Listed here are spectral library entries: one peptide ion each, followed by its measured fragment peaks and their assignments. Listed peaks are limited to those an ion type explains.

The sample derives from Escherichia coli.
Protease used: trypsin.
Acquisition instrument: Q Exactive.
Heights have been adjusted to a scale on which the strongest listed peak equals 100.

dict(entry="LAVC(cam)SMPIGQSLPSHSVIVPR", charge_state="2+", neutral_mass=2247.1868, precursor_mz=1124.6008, mz=np.array([175.119,185.129,272.172,284.197,371.240,396.224,484.324,513.249,583.393,644.292,662.299,670.425,793.956,807.483,859.474,983.006,983.505,991.569,1104.655,1116.092,1191.686,1319.745,1376.767,1489.849,1569.885,1586.905,1717.946,1718.944,1804.976,1977.043,1978.030]), intensity=np.array([4,8,33,6,15,6,8,4,4,5,7,10,25,5,5,4,7,56,10,4,21,8,31,6,5,100,6,8,8,6,9]), annotation=["y1+","b2+","y2+","b3+","y3+","internal PIGQ","y4+","b5-H2O+","y5+","b6-H2O+","b6+","y6+","y15++","y7+","y16++","y18++","y18++ 13C","y9+","y10+","precursor-NH3++","y11+","y12+","y13+","y14+","y15-NH3+","y15+","y16+","y16+ 13C","y17+","b19+","b19+ 13C"])
Posterior probability: 99%

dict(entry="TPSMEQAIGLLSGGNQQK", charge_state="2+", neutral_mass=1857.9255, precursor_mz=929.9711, mz=np.array([171.112,199.107,286.140,445.174,546.223,631.318,674.279,717.319,718.347,745.317,831.426,858.407,921.443,984.512,1001.535,1114.614,1185.663,1313.715,1442.753,1660.837]), intensity=np.array([17,15,15,10,16,23,11,10,41,21,38,14,9,12,100,37,35,21,19,20]), annotation=["a2+","b2+","b3+","internal PSME","b5+","y6+","b6+","a7+","y7+","b7+","y8+","b8+","precursor-NH3++","y10-NH3+","y10+","y11+","y12+","y13+","y14+","y16+"])
Posterior probability: 99%

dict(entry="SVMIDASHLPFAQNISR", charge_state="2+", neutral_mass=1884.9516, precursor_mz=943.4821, mz=np.array([159.112,187.108,318.149,360.159,670.857,688.373,704.321,728.378,784.911,813.391,823.374,835.438,841.384,850.430,932.494,934.482,954.475,1045.582,1182.634,1269.681,1455.732,1568.809]), intensity=np.array([8,13,20,5,7,4,4,5,8,8,10,6,15,12,100,5,18,26,12,17,20,6]), annotation=["a2+","b2+","b3+","internal MID","y12++","y6+","b7+","y13++","y14++","a8+","b8-H2O+","y7+","b8+","y15++","y8+","precursor-H2O++","b9+","y9+","y10+","y11+","y13+","y14+"])
Posterior probability: 99%

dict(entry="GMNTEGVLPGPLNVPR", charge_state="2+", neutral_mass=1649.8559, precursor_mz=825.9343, mz=np.array([272.171,485.282,689.284,752.444,785.345,849.492,962.573,1061.648,1118.668,1247.704]), intensity=np.array([6,4,4,9,6,100,33,5,26,6]), annotation=["y2+","y4+","b7+","y7+","b8-NH3+","y8+","y9+","y10+","y11+","y12+"])
Posterior probability: 99%